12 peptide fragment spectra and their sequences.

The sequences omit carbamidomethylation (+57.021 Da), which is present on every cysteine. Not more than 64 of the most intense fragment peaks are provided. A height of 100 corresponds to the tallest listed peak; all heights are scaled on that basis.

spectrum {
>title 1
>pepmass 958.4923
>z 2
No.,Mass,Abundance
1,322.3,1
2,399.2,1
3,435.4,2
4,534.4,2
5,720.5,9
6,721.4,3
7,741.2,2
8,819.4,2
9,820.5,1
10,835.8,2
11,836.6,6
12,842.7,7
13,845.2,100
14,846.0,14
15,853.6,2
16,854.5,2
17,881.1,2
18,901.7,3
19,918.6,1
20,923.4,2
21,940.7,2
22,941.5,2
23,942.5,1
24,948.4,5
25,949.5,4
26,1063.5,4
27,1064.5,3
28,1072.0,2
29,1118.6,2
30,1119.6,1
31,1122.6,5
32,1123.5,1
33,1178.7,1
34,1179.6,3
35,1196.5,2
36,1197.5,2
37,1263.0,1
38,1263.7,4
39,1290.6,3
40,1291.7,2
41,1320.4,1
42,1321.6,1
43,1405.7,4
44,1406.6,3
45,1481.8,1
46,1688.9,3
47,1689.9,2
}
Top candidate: NLPSVDNLDEVGEVIFR (very high, 99%)
Elemental formula: C84H134N22O29
Explained intensity: 69%
Cleavages seen: 11 of 16
Observed mass: 1914.970 Da
Residues whose order the peaks leave open: P3-V5, N7-L8, G12-E13, F16-R17
Interpreted peaks: y2 (322.3); y3 (435.4); y4 (534.4); y6 (720.5); y7 (819.4); y8 (948.4); y9 (1063.5); y11 (1290.6); y12 (1405.7); y15 (1688.9); y15(2+) (845.2); y16(2+) (901.7); b11 (1196.5); b14 (1481.8); b11-NH3 (1179.6); y6+i (721.4); y7+i (820.5); y9+i (1064.5); b11+i (1197.5); y11+i (1291.7); y12+i (1406.6); y15+i (1689.9)

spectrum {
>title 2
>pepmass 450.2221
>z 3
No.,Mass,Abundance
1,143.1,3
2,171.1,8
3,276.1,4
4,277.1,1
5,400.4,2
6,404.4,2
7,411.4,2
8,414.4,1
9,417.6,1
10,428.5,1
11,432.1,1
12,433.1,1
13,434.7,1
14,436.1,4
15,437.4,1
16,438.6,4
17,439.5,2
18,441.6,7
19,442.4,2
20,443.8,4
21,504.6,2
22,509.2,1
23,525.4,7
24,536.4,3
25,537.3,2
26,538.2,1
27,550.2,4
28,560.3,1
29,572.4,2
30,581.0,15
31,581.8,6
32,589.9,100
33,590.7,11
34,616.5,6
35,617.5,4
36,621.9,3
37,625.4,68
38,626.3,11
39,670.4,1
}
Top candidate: VAEKIEENCTR (very high, 99%)
Elemental formula: C54H93N17O21S
Explained intensity: 71%
Cleavages seen: 6 of 10
Observed mass: 1347.644 Da
Residues whose order the peaks leave open: K4-E7, T10-R11
Interpreted peaks: y2 (276.1); y3 (436.1); y4 (550.2); y8(2+) (525.4); y9(2+) (589.9); y10(2+) (625.4); b2 (171.1); y9-H2O(2+) (581.0); a2 (143.1)

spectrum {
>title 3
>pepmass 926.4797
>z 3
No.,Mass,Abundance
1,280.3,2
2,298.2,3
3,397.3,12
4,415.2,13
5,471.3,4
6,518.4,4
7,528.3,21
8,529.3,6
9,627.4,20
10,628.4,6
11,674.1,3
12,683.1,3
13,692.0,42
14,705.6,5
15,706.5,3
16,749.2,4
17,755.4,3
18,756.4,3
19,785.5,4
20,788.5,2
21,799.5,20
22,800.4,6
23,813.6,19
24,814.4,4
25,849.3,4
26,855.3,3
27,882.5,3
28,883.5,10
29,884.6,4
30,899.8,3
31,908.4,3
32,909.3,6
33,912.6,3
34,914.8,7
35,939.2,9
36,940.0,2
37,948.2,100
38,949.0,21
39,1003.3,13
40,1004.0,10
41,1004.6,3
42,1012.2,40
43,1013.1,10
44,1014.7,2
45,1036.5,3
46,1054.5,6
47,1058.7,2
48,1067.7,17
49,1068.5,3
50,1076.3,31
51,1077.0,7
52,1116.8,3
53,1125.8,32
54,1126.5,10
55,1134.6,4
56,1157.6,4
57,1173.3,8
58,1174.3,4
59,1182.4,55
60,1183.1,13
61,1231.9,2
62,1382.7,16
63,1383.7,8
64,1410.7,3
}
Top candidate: (ac)-ATTVIVQQPTAGGTGNPLMVSTIEGHR (high, 90%)
Elemental formula: C118H197N35O40S
Explained intensity: 63%
Cleavages seen: 9 of 26
Observed mass: 2776.417 Da
Residues whose order the peaks leave open: A1-V4, P9-A11, G15-V20, S21-R27
Interpreted peaks: y7 (799.5); y13 (1410.7); y14(2+) (756.4); y16(2+) (813.6); y19(2+) (948.2); y20(2+) (1012.2); y21(2+) (1076.3); y22(2+) (1125.8); y23(2+) (1182.4); b4 (415.2); b5 (528.3); b6 (627.4); b7 (755.4); b8 (883.5); y19-H2O(2+) (939.2); y20-H2O(2+) (1003.3); y23-H2O(2+) (1173.3); b3-H2O (298.2); b4-H2O (397.3); b11-H2O (1134.6); b5+i (529.3); b6+i (628.4); y7+i (800.4); b8+i (884.6)

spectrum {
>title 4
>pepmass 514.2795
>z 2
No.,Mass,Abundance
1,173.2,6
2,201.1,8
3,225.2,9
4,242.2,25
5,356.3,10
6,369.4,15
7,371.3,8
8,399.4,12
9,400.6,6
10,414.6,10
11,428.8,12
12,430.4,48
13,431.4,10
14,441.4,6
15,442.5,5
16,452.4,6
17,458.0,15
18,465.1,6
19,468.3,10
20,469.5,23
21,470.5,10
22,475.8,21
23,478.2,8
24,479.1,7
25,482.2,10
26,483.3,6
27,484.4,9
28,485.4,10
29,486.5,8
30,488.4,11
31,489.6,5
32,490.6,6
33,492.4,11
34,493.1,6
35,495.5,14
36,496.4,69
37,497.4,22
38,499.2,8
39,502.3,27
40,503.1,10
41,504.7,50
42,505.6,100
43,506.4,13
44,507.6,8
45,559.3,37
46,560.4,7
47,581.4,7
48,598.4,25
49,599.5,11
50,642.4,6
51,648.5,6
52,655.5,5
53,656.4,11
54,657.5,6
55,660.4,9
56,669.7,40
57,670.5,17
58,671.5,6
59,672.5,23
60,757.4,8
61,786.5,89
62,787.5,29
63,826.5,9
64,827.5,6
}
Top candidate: IQNLEPSAR (very high, 99%)
Elemental formula: C43H74N14O15
Explained intensity: 46%
Cleavages seen: 5 of 8
Observed mass: 1026.544 Da
Residues whose order the peaks leave open: P6-R9
Interpreted peaks: y4 (430.4); y5 (559.3); y6 (672.5); y7 (786.5); y8(2+) (458.0); b2 (242.2); b3 (356.3); b4 (469.5); b5 (598.4); b2-NH3 (225.2); b4-NH3 (452.4); b5-NH3 (581.4); a4 (441.4); parent-H2O(2+) (505.6); y4+i (431.4); b4+i (470.5); y5+i (560.4); b5+i (599.5); y7+i (787.5)

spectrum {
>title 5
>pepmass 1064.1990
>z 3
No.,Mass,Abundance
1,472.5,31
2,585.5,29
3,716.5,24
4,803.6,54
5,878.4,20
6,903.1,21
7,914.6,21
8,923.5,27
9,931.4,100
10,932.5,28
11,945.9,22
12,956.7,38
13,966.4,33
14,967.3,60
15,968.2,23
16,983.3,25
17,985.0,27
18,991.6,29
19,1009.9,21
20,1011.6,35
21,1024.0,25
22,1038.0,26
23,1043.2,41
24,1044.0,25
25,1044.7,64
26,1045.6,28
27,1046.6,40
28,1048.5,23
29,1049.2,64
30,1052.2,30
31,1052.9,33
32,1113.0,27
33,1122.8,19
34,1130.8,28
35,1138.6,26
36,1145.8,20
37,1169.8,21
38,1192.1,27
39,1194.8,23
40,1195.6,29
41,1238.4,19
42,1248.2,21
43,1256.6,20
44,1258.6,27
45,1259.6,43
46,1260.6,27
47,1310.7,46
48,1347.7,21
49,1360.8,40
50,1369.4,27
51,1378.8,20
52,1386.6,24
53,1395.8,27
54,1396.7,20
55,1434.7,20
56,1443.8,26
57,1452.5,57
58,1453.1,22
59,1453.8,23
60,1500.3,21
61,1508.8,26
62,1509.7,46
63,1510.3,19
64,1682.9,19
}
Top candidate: GYSQEECLQYKPVVYSNTIQSMIAIIR (very high, 99%)
Elemental formula: C141H224N36O44S2
Explained intensity: 47%
Cleavages seen: 16 of 26
Observed mass: 3189.575 Da
Residues whose order the peaks leave open: G1-L8, P12-V14, Y15-S16
Interpreted peaks: y4 (472.5); y5 (585.5); y6 (716.5); y7 (803.6); y8 (931.4); y9 (1044.7); y10 (1145.8); y11 (1259.6); y13 (1509.7); y16(2+) (903.1); y18(2+) (1048.5); y19(2+) (1113.0); b10 (1258.6); b11 (1386.6); b16(2+) (966.4); b19(2+) (1130.8); b20(2+) (1194.8); b21(2+) (1238.4); b24(2+) (1395.8); b25(2+) (1452.5); b26(2+) (1508.8); b8 or y17(2+) (967.3); y23-H2O(2+) or b11-NH3 (1369.4); y8+i (932.5); y9+i (1045.6); y11+i (1260.6)

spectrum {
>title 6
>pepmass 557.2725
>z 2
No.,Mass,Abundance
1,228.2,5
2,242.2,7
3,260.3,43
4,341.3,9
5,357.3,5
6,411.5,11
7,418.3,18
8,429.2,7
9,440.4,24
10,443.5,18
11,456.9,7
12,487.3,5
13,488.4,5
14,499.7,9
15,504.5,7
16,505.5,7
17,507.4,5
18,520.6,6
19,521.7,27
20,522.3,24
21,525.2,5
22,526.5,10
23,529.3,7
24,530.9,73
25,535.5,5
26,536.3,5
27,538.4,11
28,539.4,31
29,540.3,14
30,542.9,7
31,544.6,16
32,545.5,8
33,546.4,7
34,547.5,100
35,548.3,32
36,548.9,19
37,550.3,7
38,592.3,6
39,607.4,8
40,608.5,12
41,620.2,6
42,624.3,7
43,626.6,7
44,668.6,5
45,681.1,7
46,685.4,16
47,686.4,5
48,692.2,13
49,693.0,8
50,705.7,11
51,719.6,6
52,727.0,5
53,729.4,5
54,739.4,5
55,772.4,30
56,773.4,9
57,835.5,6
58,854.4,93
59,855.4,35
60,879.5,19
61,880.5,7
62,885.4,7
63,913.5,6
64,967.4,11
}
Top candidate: AYGHYFDLK (very high, 99%)
Elemental formula: C54H72N12O14
Explained intensity: 35%
Cleavages seen: 7 of 8
Observed mass: 1112.530 Da
Residues whose order the peaks leave open: G3-H4
Interpreted peaks: y2 (260.3); y4 (522.3); y5 (685.4); y7 (879.5); y7(2+) (440.4); y8(2+) (521.7); b4 (429.2); b5 (592.3); b6 (739.4); b7 (854.4); b8 (967.4); y2-H2O (242.2); y3-H2O (357.3); y5+i (686.4); b7+i (855.4); y7+i (880.5)

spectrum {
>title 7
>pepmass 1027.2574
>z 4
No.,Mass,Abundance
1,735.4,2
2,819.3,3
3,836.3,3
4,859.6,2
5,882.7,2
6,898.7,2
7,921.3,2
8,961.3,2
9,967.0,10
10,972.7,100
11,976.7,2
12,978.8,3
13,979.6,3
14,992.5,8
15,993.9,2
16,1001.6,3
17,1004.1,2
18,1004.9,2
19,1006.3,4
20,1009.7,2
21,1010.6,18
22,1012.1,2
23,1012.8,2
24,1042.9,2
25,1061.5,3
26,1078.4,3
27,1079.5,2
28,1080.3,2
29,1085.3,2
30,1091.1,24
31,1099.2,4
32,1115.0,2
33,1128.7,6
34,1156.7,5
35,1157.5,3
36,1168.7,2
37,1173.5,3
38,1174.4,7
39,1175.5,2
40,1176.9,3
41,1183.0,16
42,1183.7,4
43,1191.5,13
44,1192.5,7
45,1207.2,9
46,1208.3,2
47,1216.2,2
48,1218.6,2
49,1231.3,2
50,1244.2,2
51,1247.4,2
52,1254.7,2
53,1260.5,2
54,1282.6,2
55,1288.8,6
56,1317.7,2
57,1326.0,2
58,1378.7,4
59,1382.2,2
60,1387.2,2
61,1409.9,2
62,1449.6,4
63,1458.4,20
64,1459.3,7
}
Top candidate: SGNSDVYINQIPGGQYTNLQFQAFSLGLADQFEEVKK (high, 90%)
Elemental formula: C184H277N47O60
Explained intensity: 62%
Cleavages seen: 6 of 36
Observed mass: 4105.000 Da
Residues whose order the peaks leave open: S1-V6, Y7-I8, N9-Q10, P12-Y16, N18-K37
Interpreted peaks: y20(2+) (1156.7); y21(2+) (1207.2); y26(2+) (1458.4); y26(3+) (972.7); y27(3+) (1010.6); y31(3+) (1183.0); b8 (836.3); b10 (1078.4); b11 (1191.5); b11-H2O (1173.5); b11-NH3 (1174.4); y29(3+) or y19-NH3(2+) (1091.1); b10+i (1079.5); b11-NH3+i (1175.5); b11+i (1192.5)

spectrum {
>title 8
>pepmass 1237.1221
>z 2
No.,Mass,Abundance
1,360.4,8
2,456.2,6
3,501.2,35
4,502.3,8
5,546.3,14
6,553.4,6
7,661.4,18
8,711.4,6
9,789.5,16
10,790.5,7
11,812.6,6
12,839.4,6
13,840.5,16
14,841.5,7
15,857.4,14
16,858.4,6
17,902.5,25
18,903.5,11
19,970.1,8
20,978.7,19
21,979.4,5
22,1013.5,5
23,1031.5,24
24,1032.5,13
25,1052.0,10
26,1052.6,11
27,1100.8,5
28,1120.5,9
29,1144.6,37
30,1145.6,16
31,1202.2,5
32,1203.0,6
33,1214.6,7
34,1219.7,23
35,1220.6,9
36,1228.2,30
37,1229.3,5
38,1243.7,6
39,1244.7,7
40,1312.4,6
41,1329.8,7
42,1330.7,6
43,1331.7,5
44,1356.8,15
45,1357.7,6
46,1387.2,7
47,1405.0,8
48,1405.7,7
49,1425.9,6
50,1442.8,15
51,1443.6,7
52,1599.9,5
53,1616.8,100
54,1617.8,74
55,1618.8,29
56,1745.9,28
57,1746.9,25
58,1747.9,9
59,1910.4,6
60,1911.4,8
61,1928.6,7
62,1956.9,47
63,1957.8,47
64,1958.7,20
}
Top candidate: QGANFPIEPYIVLELQDADGQR (very high, 99%)
Elemental formula: C110H169N29O36
Explained intensity: 67%
Cleavages seen: 13 of 21
Observed mass: 2472.230 Da
Residues whose order the peaks leave open: Q1-N4, P6-I7, P9-Y10, A18-D19, G20-R22
Interpreted peaks: y3 (360.4); y5 (546.3); y6 (661.4); y7 (789.5); y8 (902.5); y9 (1031.5); y10 (1144.6); y11 (1243.7); y12 (1356.8); y14 (1616.8); y15 (1745.9); y17(2+) (978.7); y18(2+) (1052.0); b8 (857.4); b12 (1329.8); b13 (1442.8); y9-H2O (1013.5); y14-NH3 (1599.9); b5-NH3 (501.2); b7-NH3 (711.4); b8-H2O (839.4); b8-NH3 (840.5); b13-NH3 (1425.9); parent-H2O(2+) (1228.2); b5-NH3+i (502.3); y7+i (790.5); b8-NH3+i (841.5); b8+i (858.4); y8+i (903.5); y9+i (1032.5); y10+i (1145.6); b12+i (1330.7); y12+i (1357.7); b13+i (1443.6); y14+i (1617.8); y15+i (1746.9)

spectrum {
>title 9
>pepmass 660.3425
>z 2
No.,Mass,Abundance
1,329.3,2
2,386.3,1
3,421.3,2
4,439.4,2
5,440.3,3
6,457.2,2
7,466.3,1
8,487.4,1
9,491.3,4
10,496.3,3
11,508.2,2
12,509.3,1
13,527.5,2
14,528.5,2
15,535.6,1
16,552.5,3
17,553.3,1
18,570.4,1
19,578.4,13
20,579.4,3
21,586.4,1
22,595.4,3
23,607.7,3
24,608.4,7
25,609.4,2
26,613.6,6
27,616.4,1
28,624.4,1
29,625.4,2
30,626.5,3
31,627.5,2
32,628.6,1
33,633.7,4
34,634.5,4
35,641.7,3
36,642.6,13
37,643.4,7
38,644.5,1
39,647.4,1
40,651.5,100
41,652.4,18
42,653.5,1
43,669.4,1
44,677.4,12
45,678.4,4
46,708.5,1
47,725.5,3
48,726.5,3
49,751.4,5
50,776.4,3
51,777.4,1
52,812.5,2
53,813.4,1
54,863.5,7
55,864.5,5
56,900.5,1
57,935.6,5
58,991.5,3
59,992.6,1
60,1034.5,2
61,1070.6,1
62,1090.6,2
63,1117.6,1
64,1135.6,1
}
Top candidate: QTVQSVVSSEQK (very high, 99%)
Elemental formula: C54H94N16O22
Explained intensity: 57%
Cleavages seen: 7 of 11
Observed mass: 1318.670 Da
Residues whose order the peaks leave open: Q1-T2, S9-K12
Interpreted peaks: y4 (491.3); y5 (578.4); y6 (677.4); y7 (776.4); y8 (863.5); y9 (991.5); y9(2+) (496.3); y10 (1090.6); b6 (643.4); b4-NH3 (440.3); b6-H2O (625.4); b6-NH3 (626.5); b7-NH3 (725.5); parent-H2O(2+) (651.5); y5+i (579.4); b6+i (644.5); y6+i (678.4); y7+i (777.4); y9+i (992.6)

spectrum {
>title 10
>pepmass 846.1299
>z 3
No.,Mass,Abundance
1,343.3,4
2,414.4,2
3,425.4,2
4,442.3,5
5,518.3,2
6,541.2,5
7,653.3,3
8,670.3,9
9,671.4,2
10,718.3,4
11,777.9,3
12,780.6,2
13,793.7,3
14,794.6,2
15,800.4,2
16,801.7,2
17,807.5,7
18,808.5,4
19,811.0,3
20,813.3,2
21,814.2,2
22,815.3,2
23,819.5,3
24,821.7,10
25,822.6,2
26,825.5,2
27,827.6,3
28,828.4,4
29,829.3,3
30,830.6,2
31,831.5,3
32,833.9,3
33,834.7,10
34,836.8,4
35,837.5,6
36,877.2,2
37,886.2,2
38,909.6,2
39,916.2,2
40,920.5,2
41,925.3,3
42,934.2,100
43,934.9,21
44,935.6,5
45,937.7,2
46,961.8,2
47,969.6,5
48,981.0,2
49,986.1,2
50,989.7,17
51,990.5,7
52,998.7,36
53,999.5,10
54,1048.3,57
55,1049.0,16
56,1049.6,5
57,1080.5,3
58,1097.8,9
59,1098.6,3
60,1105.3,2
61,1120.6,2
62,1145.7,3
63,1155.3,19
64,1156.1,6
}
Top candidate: LNDVVEPQPFNYSIIPVHTLLK (high, 90%)
Elemental formula: C119H186N28O33
Explained intensity: 60%
Cleavages seen: 8 of 21
Observed mass: 2535.368 Da
Residues whose order the peaks leave open: L1-N2, P7-Q8, P9-I14, P16-K22
Interpreted peaks: y7 (807.5); y8 (920.5); y14(2+) (821.7); y16(2+) (934.2); y17(2+) (998.7); y18(2+) (1048.3); y19(2+) (1097.8); y20(2+) (1155.3); b3 (343.3); b4 (442.3); b6 (670.3); y17-H2O(2+) (989.7); b6-NH3 (653.3); b6+i (671.4); y7+i (808.5)

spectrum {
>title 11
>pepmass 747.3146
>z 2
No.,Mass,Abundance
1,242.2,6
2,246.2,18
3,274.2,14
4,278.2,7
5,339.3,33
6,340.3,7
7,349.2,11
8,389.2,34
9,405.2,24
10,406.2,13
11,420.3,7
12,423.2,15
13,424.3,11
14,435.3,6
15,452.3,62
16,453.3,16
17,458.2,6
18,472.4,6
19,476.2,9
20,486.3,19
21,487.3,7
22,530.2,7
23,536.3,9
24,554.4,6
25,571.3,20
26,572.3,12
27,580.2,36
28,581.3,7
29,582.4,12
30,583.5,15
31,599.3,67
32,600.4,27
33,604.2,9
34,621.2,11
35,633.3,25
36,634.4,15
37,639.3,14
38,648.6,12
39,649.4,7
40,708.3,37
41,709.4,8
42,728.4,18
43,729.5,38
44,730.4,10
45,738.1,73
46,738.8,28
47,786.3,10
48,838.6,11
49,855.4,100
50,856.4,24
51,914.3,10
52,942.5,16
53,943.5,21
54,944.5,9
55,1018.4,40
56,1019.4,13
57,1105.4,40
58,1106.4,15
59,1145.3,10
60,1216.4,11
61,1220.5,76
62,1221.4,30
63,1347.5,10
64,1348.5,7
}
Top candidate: CLDSYFQCAAMK (very high, 99%)
Elemental formula: C63H96N16O20S3
Explained intensity: 53%
Cleavages seen: 10 of 11
Observed mass: 1492.615 Da
Residues whose order the peaks leave open: C1-L2
Interpreted peaks: y2 (278.2); y3 (349.2); y4 (420.3); y5 (580.2); y6 (708.3); y7 (855.4); y8 (1018.4); y9 (1105.4); y10 (1220.5); b2 (274.2); b3 (389.2); b4 (476.2); b5 (639.3); b6 (786.3); b7 (914.3); b9 (1145.3); b10 (1216.4); b11 (1347.5); b4-H2O (458.2); b5-H2O (621.2); a2 (246.2); parent-H2O(2+) (738.1); y5+i (581.3); y6+i (709.4); y7+i (856.4); y8+i (1019.4); y9+i (1106.4); y10+i (1221.4); b11+i (1348.5)

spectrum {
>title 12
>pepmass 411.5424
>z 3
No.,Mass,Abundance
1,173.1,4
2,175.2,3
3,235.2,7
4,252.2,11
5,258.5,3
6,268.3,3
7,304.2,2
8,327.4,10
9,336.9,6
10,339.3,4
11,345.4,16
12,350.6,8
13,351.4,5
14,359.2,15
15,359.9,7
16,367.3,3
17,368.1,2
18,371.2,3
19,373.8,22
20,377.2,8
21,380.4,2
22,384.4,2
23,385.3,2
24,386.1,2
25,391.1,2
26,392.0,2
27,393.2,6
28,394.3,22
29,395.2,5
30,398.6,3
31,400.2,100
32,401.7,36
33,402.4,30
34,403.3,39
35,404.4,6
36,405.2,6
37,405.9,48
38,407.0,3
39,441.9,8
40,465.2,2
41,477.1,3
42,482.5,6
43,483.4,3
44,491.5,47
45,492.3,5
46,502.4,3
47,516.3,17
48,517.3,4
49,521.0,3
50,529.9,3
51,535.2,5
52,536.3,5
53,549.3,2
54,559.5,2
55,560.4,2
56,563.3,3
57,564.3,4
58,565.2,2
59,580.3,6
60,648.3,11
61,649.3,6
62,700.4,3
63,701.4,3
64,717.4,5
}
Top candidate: NHVNDHIVER (very high, 99%)
Elemental formula: C51H81N19O17
Explained intensity: 40%
Cleavages seen: 8 of 9
Observed mass: 1231.605 Da
Residues whose order the peaks leave open: N4-D5
Interpreted peaks: y1 (175.2); y2 (304.2); y3 (403.3); y4 (516.3); y5(2+) (327.4); y8(2+) (491.5); y9(3+) (373.8); b2 (252.2); b3 (351.4); b5 (580.3); b6 (717.4); b6(2+) (359.2); b6-H2O(2+) or b6-NH3(2+) (350.6); parent-H2O(3+) (405.9); y3+i (404.4); y4+i (517.3)

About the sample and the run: Derived from Magallana gigas. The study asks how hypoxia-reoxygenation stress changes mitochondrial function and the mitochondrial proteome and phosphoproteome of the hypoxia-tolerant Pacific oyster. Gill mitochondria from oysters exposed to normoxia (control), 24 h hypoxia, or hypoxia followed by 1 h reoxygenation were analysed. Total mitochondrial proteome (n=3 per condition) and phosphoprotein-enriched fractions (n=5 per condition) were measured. Cleaved with trypsin. Low-resolution MS/MS; allow 0.5 m/z on fragment masses.